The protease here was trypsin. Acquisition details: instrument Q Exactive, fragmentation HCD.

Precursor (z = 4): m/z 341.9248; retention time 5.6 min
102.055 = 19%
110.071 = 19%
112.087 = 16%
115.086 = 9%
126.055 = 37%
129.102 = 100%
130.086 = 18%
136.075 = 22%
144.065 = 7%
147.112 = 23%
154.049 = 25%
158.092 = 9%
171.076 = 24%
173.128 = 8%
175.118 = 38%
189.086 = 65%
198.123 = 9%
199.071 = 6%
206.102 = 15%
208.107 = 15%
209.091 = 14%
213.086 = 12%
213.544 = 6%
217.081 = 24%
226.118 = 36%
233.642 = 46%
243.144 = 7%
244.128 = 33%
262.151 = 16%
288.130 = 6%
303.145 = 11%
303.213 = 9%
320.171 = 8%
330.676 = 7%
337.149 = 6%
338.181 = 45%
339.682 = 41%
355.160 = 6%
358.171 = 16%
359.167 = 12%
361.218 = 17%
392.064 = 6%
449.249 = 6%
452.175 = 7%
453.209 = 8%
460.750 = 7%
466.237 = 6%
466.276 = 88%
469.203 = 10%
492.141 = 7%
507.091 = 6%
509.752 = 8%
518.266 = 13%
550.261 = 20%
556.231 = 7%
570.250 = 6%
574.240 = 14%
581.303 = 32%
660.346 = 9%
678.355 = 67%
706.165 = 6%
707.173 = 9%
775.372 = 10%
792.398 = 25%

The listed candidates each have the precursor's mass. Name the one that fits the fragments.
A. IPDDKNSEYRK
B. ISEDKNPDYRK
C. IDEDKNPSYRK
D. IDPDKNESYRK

(B)
Matched b and y ions per candidate: 4 for A, 10 for B, 5 for C and 4 for D.

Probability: 99%
Matched peaks: imm E = 102.06, imm R-NH3 = 112.09, y1-H2O = 129.10, y1-NH3 = 130.09, imm Y = 136.08, y1 = 147.11, a2 = 173.13, y3²⁺ = 233.64, y2 = 303.21, y5-H2O²⁺ = 330.68, y5²⁺ = 339.68, DKN internal = 358.17, y3-NH3 = 449.25, y7²⁺ = 460.75, y3 = 466.28, y8-NH3²⁺ = 509.75, y8²⁺ = 518.27, y4 = 581.30, y5-H2O = 660.35, y5 = 678.36, y6-NH3 = 775.37, y6 = 792.40